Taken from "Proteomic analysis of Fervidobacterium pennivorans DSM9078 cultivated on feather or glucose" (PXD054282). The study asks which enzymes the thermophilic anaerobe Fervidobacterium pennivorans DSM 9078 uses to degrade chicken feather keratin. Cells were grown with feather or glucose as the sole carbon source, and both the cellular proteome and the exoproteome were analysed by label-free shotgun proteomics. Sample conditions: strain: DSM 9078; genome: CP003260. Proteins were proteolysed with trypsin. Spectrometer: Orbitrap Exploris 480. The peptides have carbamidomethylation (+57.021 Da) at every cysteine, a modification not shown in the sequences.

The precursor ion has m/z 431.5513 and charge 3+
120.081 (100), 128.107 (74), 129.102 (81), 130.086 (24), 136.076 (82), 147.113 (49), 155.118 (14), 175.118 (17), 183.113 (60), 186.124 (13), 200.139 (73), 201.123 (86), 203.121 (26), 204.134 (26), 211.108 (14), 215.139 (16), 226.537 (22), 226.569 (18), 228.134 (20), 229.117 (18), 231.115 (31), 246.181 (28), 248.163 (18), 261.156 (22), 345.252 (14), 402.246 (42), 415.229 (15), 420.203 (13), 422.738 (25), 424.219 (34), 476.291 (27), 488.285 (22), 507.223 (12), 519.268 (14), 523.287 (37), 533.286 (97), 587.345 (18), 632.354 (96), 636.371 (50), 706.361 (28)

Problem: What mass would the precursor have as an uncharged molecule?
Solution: A neutral mass of 1291.632 Da follows from (m/z − 1.00728) × 3.

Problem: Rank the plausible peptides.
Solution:
1. GKSSM(ox)YFMVVK	99%

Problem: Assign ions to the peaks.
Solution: 147.113 (y1) | 246.181 (y2) | 345.252 (y3) | 476.291 (y4) | 186.124 (b2) | 507.223 (b5) | 129.102 (y1-H2O) | 130.086 (y1-NH3) | 120.081 (F immonium) | 136.076 (Y immonium)